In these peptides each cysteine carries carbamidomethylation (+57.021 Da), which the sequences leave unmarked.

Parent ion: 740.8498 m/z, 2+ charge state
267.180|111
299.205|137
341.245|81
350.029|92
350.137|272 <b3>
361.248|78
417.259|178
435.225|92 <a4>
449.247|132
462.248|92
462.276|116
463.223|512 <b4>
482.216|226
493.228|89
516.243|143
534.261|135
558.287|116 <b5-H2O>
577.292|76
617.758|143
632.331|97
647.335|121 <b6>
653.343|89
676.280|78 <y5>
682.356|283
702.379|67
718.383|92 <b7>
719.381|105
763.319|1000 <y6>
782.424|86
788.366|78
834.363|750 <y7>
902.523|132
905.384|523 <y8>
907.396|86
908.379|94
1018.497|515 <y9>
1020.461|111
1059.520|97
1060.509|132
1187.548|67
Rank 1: DAYLLAASEQDER
Certainty: very high
Mods: none; Elemental formula: C62H97N17O25; Calculated monoisotopic mass: 1479.6842 Da; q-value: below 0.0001; Neutral mass: 1479.685 Da

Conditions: The sample analysed here came from Caulobacter vibrioides NA1000. Proteins were proteolysed with trypsin. Instrument of acquisition: timsTOF Pro.